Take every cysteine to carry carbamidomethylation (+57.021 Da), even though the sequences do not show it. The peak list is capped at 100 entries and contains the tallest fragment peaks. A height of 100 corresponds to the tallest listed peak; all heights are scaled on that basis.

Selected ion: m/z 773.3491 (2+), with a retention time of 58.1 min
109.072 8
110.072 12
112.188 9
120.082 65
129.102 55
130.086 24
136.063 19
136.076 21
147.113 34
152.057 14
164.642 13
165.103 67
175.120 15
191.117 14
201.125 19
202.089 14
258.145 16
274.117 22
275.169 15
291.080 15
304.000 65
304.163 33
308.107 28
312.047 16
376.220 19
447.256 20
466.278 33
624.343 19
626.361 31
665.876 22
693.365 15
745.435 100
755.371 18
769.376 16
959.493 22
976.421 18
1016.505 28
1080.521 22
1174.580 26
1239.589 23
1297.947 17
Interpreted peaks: 147.11 = y_1 +K, 275.17 = y_2 +Q, 376.22 = y_3 +T, 447.26 = y_4 +A, 693.37 = y_6 +M(+15.99)V, 1080.52 = y_10, 308.11 = b_2 +FC, 129.10 = y_1-18, 130.09 = y_1-17, 258.15 = y_2-17, 959.49 = y_9-64, 120.08 = immonium F
Candidate: FCGTGCGIM(+15.99)VATQK
Confidence: very strong
Modified residues: oxidation on M9
Error: +3.3 ppm
Intensity explained: 32%
Bond coverage: 7 of 13
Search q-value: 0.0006
Source protein: Nitrate reductase (napA, A0AAI8QH72)
Observed mass: 1544.684 Da

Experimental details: Sample: Helicobacter cinaedi CCUG 18818 = ATCC BAA-847. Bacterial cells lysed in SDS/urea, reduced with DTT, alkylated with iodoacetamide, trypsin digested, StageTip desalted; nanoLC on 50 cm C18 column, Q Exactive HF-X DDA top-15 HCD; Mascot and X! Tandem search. Experimental condition: strain: ATCC BAA-847. Proteolysis: trypsin.